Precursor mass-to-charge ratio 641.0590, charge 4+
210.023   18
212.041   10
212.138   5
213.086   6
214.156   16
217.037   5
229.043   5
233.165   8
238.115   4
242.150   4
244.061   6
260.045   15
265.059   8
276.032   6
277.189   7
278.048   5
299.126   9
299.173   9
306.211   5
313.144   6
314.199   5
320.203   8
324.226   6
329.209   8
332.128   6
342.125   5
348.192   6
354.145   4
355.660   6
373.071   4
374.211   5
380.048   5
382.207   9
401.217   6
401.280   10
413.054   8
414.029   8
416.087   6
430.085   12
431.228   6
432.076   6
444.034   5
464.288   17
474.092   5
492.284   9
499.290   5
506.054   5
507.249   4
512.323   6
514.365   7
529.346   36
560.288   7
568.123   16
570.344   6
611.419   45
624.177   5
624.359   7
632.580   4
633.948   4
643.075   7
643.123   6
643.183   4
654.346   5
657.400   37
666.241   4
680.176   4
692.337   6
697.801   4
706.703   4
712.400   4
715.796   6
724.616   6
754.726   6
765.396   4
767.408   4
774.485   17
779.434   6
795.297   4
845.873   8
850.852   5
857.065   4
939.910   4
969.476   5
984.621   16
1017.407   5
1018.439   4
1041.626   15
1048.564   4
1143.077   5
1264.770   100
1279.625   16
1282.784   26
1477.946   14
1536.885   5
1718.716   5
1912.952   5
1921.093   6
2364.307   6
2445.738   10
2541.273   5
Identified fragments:
a2: 233.165
a3: 320.203
y5++: 329.209
b3: 348.192
y3: 401.280
y4-NH3: 512.323
y4: 529.346
y5: 657.400
b14-H2O++: 850.852
y15++: 969.476
b14: 1718.716
Rank 1: LFSEM[+15.9949]DEDFKPSFEWQQLIR (fairly confident, 90%)
Modifications: oxidation on M5 | Intensity explained: 15% | Bonds covered: 6 of 19 | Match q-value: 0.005 | Protein match: Cytochrome B pre-mRNA-processing protein 2 (CBP2, P03874) | Location: 118-137 | Taxon: Saccharomyces cerevisiae

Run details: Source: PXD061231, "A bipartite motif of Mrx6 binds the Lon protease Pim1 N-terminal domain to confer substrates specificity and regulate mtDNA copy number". Derived from Saccharomyces cerevisiae. The study asks how the Pet20-domain protein Mrx6, with Pet20 and Mam33, regulates mitochondrial DNA copy number in budding yeast through the Lon protease Pim1. Mitochondrial proteomes and immunoprecipitates from wild-type and mutant strains were analysed by LC-MS/MS to find proteins stabilised when the Mrx6-Pim1 interaction is lost. Sample conditions: material: mitochondria. The proteins underwent trypsin digestion. Mass spectrometer: impact II. Fragments with a clear isotope pattern were recalculated as singly charged ions.